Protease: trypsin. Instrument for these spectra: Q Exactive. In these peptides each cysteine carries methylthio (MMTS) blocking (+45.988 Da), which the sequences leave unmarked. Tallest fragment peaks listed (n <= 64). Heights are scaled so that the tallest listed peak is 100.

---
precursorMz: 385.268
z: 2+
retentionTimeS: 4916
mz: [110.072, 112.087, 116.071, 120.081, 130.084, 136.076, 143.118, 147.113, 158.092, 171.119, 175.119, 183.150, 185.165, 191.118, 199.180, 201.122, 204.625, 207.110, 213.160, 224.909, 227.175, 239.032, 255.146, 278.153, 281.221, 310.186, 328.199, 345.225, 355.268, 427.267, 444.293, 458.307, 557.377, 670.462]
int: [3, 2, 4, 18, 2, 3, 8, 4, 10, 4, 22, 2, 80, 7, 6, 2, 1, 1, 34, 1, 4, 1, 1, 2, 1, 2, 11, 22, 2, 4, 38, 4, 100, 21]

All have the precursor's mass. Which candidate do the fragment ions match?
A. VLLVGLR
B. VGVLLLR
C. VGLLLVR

The answer is A, VLLVGLR. The counts of b and y ions that match are 6 for A, 2 for B and 2 for C.

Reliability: fairly confident
Other candidates: VILVGLR - doubtful
Matched peaks, assuming the first:
175.119 → y1
345.225 → y3
444.293 → y4
557.377 → y5
670.462 → y6
213.160 → b2
158.092 → y1-17
328.199 → y3-17
427.267 → y4-17
185.165 → a2
199.180 → LL-28 internal
227.175 → LL internal
112.087 → immonium R-17